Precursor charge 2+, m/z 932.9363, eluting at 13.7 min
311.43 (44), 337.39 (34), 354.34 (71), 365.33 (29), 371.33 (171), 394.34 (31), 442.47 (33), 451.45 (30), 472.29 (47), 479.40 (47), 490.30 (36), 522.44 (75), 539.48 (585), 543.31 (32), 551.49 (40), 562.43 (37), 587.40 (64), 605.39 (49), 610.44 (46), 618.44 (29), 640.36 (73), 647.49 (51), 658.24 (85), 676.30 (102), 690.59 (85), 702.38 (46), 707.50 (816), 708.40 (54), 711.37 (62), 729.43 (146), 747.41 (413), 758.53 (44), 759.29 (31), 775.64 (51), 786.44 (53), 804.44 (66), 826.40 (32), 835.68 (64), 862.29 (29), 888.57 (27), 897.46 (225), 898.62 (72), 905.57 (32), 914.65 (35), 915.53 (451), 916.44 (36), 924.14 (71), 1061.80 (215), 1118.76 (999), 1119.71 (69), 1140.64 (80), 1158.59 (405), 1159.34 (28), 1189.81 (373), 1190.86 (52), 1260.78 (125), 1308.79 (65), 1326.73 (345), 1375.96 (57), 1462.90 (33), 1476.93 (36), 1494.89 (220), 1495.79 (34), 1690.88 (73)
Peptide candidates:
1) ADESSDAAGEPQPAPAPVR (99%)
Chemical formula: C77H121N23O31
Monoisotopic mass: 1863.8599 Da
Error: -1.0 ppm
Explained intensity: 88%
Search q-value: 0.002
Protein: Troponin I, cardiac muscle (Tnni3, P48787)
Species: Mus musculus
Observed mass: 1863.858 Da
Residues the ladder does not order: D2-E3, E10-P11, P17-V18
Annotation: 354.34 = y3-17 | 371.33 = y3 | 442.47 = y4 | 472.29 = b5-18 | 490.30 = b5 | 539.48 = y5 | 587.40 = b6-18 | 605.39 = b6 | 610.44 = y6 | 658.24 = b7-18 | 676.30 = b7 | 690.59 = y7-17 | 707.50 = y7 | 708.40 = y7 isotope | 729.43 = b8-18 | 747.41 = b8 | 775.64 = y16^2 | 786.44 = b9-18 | 804.44 = b9 | 835.68 = y8 | 897.46 = y18^2 | 905.57 = a10 | 914.65 = y9-18 | 915.53 = b10-18 | 916.44 = b10-18 isotope | 924.14 = prec-18^2 | 1061.80 = y10 | 1118.76 = y11 | 1119.71 = y11 isotope | 1140.64 = b12-18 | 1158.59 = b12 | 1189.81 = y12 | 1190.86 = y12 isotope | 1260.78 = y13 | 1308.79 = b14-18 | 1326.73 = b14 | 1375.96 = y14 | 1462.90 = y15 | 1494.89 = b16 | 1495.79 = b16 isotope | 1690.88 = b18

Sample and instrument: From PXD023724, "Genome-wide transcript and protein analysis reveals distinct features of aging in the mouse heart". Organism: Mus musculus. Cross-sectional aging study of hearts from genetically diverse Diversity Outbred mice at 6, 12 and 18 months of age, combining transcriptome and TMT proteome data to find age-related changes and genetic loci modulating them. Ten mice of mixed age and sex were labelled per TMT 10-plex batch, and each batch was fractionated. Recorded for this sample: strain: Diversity Outbred; material: heart; mixed in run: 10 mice of ages 6, 12 and 18 months, both sexes. The digestion used trypsin. The mass spectrometer used was Orbitrap Fusion, with CID as the fragmentation method. Fragments were measured at unit resolution, so match them within 0.5 m/z.